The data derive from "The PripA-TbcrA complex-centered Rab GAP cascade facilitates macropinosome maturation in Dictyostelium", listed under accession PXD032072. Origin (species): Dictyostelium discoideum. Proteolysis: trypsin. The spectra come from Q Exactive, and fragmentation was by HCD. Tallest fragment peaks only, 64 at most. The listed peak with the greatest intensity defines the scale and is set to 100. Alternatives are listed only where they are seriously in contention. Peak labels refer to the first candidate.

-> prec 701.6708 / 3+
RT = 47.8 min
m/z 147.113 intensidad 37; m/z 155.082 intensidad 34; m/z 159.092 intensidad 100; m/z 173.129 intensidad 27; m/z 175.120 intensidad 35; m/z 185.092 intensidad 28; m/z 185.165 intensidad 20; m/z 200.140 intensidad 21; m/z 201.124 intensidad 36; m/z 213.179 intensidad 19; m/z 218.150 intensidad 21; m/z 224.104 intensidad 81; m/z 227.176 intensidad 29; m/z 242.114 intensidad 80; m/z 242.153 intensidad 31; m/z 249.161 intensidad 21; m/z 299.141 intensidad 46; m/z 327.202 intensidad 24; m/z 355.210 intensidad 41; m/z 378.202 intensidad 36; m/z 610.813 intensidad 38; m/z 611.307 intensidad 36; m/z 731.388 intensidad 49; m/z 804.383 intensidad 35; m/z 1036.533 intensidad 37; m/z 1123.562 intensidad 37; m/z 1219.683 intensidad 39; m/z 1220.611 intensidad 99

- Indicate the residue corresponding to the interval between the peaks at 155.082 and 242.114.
  The gap comes to 87.032. The residue that fits is serine (S), residue mass 87.032.

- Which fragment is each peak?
  147.11: y1 +K
218.15: y2 +A
355.21: y3 +H
731.39: y6 +TQF
1036.53: y9 +GTF
1123.56: y10 +S
1220.61: y11 +P
610.81: y11^2
155.08: b2 +GP
242.11: b3 +S
200.14: y2-H2O
201.12: y2-NH3
224.10: b3-H2O
185.09: internal PS

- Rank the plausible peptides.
  GPSLYYSDPSGTFTQFHAK (prob. 0.99)

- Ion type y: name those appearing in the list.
  y1, y2, y3, y6, y9, y10 and y11.